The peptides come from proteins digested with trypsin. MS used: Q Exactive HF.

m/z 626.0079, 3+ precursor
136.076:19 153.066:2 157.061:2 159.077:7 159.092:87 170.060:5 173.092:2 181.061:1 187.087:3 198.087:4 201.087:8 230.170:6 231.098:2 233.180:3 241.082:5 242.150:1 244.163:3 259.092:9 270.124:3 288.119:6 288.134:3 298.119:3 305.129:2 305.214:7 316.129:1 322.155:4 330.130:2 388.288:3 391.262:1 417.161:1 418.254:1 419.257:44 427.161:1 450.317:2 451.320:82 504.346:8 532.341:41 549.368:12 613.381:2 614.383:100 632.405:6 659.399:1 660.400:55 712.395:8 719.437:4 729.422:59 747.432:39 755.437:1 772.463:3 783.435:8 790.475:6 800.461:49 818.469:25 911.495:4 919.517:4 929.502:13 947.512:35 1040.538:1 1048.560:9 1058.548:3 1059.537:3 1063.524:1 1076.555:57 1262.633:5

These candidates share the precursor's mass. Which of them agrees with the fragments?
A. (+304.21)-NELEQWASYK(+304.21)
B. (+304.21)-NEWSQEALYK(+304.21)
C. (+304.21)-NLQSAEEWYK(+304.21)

Choice C, (+304.21)-NLQSAEEWYK(+304.21).

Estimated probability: 0.99
Peak annotations: 451.320 (y(1)), 614.383 (y(2)), 800.461 (y(3)), 929.502 (y(4)), 1058.548 (y(5)), 419.257 (b(1)), 532.341 (b(2)), 660.400 (b(3)), 747.432 (b(4)), 818.469 (b(5)), 947.512 (b(6)), 1076.555 (b(7)), 1262.633 (b(8)), 783.435 (y(3)-NH3), 911.495 (y(4)-H2O), 1040.538 (y(5)-H2O), 729.422 (b(4)-H2O), 1059.537 (b(7)-NH3), 391.262 (a(1)), 504.346 (a(2)), 632.405 (a(3)), 719.437 (a(4)), 790.475 (a(5)), 919.517 (a(6)), 1048.560 (a(7)), 159.077 (int. SA), 173.092 (int. AE-CO), 201.087 (int. AE), 231.098 (int. EE-CO), 241.082 (int. EE-H2O), 242.150 (int. LQ), 259.092 (int. EE), 288.119 (int. SAE), 288.134 (int. EW-CO), 298.119 (int. EW-H2O), 316.129 (int. EW), 330.130 (int. AEE), 417.161 (int. SAEE), 136.076 (Y immonium), 159.092 (W immonium), 305.214 (cleaved tag)